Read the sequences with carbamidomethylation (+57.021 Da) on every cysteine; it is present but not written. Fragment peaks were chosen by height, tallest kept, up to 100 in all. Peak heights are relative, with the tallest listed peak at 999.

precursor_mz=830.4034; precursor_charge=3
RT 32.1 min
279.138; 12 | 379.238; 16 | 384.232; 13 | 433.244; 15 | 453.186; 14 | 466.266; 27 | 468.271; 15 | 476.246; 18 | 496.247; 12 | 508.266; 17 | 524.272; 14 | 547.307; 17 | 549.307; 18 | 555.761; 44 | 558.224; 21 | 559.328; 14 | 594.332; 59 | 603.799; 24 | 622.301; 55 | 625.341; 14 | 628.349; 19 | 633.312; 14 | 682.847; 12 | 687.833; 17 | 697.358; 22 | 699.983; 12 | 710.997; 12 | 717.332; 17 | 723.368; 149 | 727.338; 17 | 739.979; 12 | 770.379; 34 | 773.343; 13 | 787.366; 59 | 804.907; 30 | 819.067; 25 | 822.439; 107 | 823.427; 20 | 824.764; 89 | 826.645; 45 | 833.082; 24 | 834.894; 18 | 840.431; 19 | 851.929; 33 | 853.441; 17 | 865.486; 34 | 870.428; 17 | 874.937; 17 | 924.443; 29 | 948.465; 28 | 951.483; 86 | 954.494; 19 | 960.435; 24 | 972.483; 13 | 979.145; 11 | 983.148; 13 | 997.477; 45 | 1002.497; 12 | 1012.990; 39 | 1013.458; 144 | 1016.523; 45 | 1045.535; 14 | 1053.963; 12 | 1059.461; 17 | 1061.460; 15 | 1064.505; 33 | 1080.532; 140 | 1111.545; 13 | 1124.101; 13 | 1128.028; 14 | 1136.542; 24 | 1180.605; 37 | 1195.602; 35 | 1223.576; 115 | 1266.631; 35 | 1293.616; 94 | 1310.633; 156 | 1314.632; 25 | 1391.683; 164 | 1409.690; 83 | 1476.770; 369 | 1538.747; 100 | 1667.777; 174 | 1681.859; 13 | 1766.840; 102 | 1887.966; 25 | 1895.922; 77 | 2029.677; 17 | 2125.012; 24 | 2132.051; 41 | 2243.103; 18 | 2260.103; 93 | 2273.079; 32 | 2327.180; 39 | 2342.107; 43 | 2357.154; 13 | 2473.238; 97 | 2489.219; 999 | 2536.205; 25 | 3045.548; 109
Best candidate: TQQDKDAPEPLSVEEVEQTFAK (very high)
Intensity explained: 69%; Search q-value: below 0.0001
Peak labels: 466.266 -> y4 | 476.246 -> y8++ | 524.272 -> internal PEPLS | 555.761 -> b10++ | 594.332 -> y5 | 603.799 -> b11-NH3++ | 723.368 -> y6 | 787.366 -> b7 | 822.439 -> y7 | 851.929 -> y15++ | 874.937 -> b16-H2O++ | 948.465 -> b17++ | 951.483 -> y8 | 1013.458 -> b9 | 1080.532 -> y9 | 1128.028 -> b20-NH3++ | 1136.542 -> b20++ | 1195.602 -> a11 | 1223.576 -> b11 | 1266.631 -> y11 | 1293.616 -> b12-NH3 | 1310.633 -> b12 | 1391.683 -> b13-H2O | 1409.690 -> b13 | 1476.770 -> y13 | 1538.747 -> b14 | 1667.777 -> b15 | 1766.840 -> b16 | 1895.922 -> b17 | 2125.012 -> b19 | 2132.051 -> y19 | 2243.103 -> y20-NH3 | 2260.103 -> y20 | 2489.219 -> parent

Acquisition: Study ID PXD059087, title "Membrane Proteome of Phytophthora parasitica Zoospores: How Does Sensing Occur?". Sample organism: Phytophthora nicotianae. The study asks which membrane proteins of Phytophthora parasitica zoospores could mediate environmental sensing, and whether they are polarized between flagella and cell body. Flagella and cell bodies were separated by vortexing, enriched for membrane proteins, gel-fractionated into bands and analysed by label-free LC-MS/MS in four biological replicates per fraction. Experimental condition: material: zoospore flagella membrane fraction; time: zoospore stage; medium: V8 liquid medium, then 2% water agar for 7 days, zoospores released in water; extract: membrane-enriched (Mem-PER), SDS-PAGE gel band in-gel tryptic digest. The proteins were cleaved with trypsin. Spectra from timsTOF Pro.